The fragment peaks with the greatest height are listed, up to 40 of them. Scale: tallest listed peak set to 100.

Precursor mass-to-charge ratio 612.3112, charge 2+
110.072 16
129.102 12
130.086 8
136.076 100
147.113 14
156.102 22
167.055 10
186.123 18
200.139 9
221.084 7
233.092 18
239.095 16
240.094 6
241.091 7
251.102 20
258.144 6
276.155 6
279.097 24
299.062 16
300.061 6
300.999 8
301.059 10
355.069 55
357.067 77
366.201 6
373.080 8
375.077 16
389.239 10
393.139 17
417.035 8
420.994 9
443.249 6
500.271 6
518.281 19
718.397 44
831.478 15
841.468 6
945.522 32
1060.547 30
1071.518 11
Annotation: {"147.113": "y_1", "276.155": "y_2", "389.239": "y_3", "518.281": "y_4", "718.397": "y_5", "831.478": "y_6", "945.522": "y_7", "1060.547": "y_8", "279.097": "b_2", "393.139": "b_3", "129.102": "y_1-H2O", "130.086": "y_1-NH3", "258.144": "y_2-H2O", "500.271": "y_4-H2O", "251.102": "a_2", "443.249": "int LK(+72.02)E", "136.076": "immonium Y"}
Peptide call: YDNLK(+72.02)ELEK (confidence 90%)
PTMs: lactylation on K5; Error: -0.2 ppm; Share of listed intensity explained: 50%; Backbone bonds with an ion: 8 of 8; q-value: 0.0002; Order not shown by the fragments: none

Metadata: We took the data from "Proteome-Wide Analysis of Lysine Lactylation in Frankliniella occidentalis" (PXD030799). organism=Frankliniella sp. BIOUG14947-G11. The protease here was trypsin. These are HCD spectra acquired on Q Exactive HF.